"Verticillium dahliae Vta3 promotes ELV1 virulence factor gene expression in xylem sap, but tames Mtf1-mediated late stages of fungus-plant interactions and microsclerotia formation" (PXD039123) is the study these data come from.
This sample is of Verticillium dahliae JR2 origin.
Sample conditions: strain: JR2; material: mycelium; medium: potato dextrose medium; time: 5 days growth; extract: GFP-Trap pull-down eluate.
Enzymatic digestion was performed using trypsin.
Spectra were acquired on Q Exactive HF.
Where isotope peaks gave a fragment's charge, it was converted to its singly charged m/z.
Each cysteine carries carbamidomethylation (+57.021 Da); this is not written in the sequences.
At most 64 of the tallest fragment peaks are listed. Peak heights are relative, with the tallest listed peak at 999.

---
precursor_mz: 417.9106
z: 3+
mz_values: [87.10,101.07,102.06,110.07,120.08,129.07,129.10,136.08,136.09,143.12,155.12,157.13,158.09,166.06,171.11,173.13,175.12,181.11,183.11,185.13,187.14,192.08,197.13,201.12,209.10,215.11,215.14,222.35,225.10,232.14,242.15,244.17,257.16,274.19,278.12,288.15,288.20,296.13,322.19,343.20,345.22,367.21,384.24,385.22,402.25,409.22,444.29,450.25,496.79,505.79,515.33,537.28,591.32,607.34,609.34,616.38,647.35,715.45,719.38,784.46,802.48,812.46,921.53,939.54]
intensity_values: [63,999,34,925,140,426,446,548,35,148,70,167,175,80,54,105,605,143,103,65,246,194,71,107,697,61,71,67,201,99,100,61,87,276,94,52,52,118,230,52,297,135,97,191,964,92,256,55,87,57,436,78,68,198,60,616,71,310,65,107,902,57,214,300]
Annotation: 175.12 -> y1 +R; 274.19 -> y2 +V; 402.25 -> y3 +Q; 515.33 -> y4 +I; 616.38 -> y5 +T; 715.45 -> y6 +V; 802.48 -> y7 +S; 939.54 -> y8 +H; 505.79 -> y9 2+ +A; 129.07 -> b2 +GA; 242.15 -> b3 +I; 450.25 -> b5 +AH; 537.28 -> b6 +S; 158.09 -> y1-NH3; 257.16 -> y2-NH3; 384.24 -> y3-H2O; 385.22 -> y3-NH3; 921.53 -> y8-H2O; 496.79 -> y9-H2O 2+; 719.38 -> b8-H2O; 101.07 -> a2; 157.13 -> internal-AI-CO; 173.13 -> internal-VT-CO; 181.11 -> internal-AH-CO; 183.11 -> internal-VT-H2O; 185.13 -> internal-AI; 187.14 -> internal-TI-CO; 197.13 -> internal-TI-H2O; 201.12 -> internal-VT; 209.10 -> internal-AH; 215.14 -> internal-TI; 225.10 -> internal-HS; 278.12 -> internal-AHS-H2O; 296.13 -> internal-AHS; 322.19 -> internal-IAH; 343.20 -> internal-TIQ; 409.22 -> internal-IAHS; 110.07 -> H immonium
Likeliest peptide: GAIAHSVTIQVR [0.99]
PTMs: none; Formula: C54H94N18O16; Calculated mass: 1250.7095 Da; Organism: Verticillium dahliae; Measured neutral mass: 1250.710 Da; Order not shown by the fragments: G1-A2